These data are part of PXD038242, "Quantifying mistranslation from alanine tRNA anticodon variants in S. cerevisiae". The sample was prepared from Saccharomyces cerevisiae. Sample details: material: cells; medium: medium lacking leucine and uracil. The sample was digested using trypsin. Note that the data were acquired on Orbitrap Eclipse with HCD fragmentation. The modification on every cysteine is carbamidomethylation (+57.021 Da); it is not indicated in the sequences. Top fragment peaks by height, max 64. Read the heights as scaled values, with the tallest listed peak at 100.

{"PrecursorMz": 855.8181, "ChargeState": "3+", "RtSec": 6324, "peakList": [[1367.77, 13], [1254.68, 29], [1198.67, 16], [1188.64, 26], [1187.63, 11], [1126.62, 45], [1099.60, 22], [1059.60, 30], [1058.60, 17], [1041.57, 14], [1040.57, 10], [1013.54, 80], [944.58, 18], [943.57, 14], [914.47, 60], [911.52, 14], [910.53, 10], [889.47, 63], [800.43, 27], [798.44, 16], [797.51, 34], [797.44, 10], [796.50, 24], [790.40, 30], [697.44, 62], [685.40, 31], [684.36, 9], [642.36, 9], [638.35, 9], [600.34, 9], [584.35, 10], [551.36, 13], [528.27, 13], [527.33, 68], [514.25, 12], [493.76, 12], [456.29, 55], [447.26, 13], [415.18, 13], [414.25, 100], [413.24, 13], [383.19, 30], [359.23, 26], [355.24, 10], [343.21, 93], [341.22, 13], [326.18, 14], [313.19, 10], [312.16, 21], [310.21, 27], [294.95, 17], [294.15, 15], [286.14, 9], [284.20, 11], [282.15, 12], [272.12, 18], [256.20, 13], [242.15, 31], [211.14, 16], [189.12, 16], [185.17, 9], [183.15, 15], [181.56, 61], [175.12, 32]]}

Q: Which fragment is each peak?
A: 175.12 y1, 456.29 y4, 584.35 y5, 685.40 y6, 800.43 y7, 914.47 y8, 1013.54 y9, 1126.62 y10, 1254.68 y11, 1367.77 y12, 447.26 b3, 790.40 b6, 889.47 b7, 493.76 b8^2+, 1099.60 b9, 1198.67 b10, 310.21 internal VPI, 341.22 internal VIQ, 355.24 internal IQI, 415.18 internal K(+42.01)DE, 514.25 internal K(+42.01)DEV, 528.27 internal LK(+42.01)DE, 551.36 internal PIVIQ

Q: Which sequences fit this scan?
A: YLK(+42.01)DEVVPIVIQIVNDTQPAIR, probable; (+42.01)-YLKDEVVPIVIQIVNDTQPAIR, unlikely

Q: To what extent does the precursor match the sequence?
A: Computed m/z 855.8144, giving +4.3 ppm error.

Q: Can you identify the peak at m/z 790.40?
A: m/z 790.40 = b6; the first 6 residues (YLKDEV), charge 1+.